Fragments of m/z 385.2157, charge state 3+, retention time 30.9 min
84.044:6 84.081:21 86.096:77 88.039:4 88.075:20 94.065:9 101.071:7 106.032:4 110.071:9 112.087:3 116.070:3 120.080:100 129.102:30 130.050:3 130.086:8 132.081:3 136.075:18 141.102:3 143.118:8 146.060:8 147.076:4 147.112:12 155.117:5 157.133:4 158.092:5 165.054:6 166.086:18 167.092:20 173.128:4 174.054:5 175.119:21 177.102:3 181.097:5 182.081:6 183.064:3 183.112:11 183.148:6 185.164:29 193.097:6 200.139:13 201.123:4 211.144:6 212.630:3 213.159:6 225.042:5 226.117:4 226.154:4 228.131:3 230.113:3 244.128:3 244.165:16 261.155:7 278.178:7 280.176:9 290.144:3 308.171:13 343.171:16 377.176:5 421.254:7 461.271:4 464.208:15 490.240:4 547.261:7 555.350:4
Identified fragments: y1 +R at 175.119, y2 +D at 290.144, y3 +S at 377.176, y4 +S at 464.208, b2 +[Carbamidomethyl]-HL at 308.171, b3 +I at 421.254, y1-NH3 at 158.092, a1 at 167.092, a2 at 280.176, GVS-H2O internal at 226.117, GVS internal at 244.128, immonium L/I at 86.096, immonium D at 88.039, immonium H at 110.071, immonium R-NH3 at 112.087
Candidate sequences:
1) [Carbamidomethyl]-HLIIGVSSDR, 0.55
2) H[Carbamidomethyl]LIIGVSSDR, 0.20
3) anything else, 0.25
Localization is not certain.
Neutral mass: 1152.625 Da

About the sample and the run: The proteins underwent trypsin digestion. MS/MS fragmentation: HCD.